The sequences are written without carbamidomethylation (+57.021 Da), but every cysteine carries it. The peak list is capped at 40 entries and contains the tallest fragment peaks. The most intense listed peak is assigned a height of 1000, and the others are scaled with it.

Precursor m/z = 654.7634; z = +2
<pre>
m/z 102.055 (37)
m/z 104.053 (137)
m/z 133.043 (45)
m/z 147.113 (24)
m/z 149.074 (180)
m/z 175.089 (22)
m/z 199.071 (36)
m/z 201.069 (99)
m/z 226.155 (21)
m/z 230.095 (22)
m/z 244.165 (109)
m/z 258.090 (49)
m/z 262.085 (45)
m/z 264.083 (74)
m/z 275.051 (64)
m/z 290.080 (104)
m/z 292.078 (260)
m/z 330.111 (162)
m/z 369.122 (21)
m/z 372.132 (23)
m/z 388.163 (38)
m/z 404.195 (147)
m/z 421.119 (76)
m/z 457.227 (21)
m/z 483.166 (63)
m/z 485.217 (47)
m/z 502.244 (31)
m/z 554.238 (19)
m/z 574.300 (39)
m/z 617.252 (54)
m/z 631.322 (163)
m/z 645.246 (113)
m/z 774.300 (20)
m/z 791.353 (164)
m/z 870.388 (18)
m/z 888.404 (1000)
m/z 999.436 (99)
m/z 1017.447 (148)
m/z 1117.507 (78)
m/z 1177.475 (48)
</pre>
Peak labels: 147.113: y1 +K, 244.165: y2 +P, 404.195: y3 +C, 574.300: y5 +GL, 631.322: y6 +G, 791.353: y7 +C, 888.404: y8 +P, 1017.447: y9 +E, 1177.475: y10 +C, 292.078: b2 +MC, 421.119: b3 +E, 226.155: y2-H2O, 999.436: y9-H2O, 264.083: a2, 230.095: internal-PC-CO, 258.090: internal-PC, 262.085: internal-CE-CO, 290.080: internal-CE, 372.132: internal-PCGG, 388.163: internal-CGGL, 485.217: internal-PCGGL, 645.246: internal-PCGGLC, 102.055: immonium E, 104.053: immonium M, 133.043: immonium C(cam)
ID: MCEPCGGLCPK (prob. 0.99)
Elemental formula: C51H85N15O17S4 | Calculated mass: 1307.5131 Da | Error: -0.6 ppm | Observed mass: 1307.512 Da

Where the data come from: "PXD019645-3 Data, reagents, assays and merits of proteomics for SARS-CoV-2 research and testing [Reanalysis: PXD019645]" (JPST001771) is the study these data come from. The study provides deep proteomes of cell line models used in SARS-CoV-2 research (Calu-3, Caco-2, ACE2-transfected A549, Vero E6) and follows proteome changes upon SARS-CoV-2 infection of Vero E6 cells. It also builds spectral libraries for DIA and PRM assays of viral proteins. Conditions of this sample: material: cells. Digestion of the proteins employed trypsin. Measurements were performed with Orbitrap Fusion Lumos as the instrument.